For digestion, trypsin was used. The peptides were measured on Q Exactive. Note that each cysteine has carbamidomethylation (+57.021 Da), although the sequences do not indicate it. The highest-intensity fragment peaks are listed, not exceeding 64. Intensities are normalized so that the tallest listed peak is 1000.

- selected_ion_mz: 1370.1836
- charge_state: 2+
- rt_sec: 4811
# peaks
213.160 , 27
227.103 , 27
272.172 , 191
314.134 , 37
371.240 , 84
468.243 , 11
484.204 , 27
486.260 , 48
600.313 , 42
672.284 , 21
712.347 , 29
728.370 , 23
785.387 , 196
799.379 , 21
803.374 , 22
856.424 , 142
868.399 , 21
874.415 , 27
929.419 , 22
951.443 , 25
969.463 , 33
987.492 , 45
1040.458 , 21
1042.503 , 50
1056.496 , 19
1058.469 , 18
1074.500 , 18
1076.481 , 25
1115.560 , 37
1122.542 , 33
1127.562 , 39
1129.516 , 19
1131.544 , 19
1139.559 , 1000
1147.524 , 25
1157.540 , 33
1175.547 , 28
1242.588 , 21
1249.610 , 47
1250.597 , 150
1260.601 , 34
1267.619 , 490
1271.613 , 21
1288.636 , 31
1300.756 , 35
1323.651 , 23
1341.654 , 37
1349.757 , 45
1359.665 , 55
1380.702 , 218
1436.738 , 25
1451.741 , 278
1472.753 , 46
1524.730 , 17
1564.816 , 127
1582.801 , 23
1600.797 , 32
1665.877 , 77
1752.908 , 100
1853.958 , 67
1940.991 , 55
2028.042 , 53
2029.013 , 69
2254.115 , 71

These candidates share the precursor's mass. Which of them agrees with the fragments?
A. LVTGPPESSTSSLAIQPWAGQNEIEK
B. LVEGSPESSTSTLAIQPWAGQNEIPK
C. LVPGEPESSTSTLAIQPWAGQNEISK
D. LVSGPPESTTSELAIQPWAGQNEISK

B.

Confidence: fairly high
Fragment annotation: 1139.559 is y10, 1267.619 is y11, 1380.702 is y12, 1451.741 is y13, 1564.816 is y14, 1665.877 is y15, 1752.908 is y16, 1853.958 is y17, 1940.991 is y18, 2028.042 is y19, 1127.562 is y21^2, 213.160 is b2, 486.260 is b5, 712.347 is b7, 799.379 is b8, 1074.500 is b11, 1175.547 is b12, 1288.636 is b13, 1359.665 is b14, 1472.753 is b15, 1600.797 is b16, 2254.115 is b22, 1122.542 is y10-NH3, 1249.610 is y11-H2O, 1250.597 is y11-NH3, 468.243 is b5-H2O, 868.399 is b9-H2O, 969.463 is b10-H2O, 1056.496 is b11-H2O, 1157.540 is b12-H2O, 1341.654 is b14-H2O, 1582.801 is b16-H2O, 227.103 is PE internal, 314.134 is SPE internal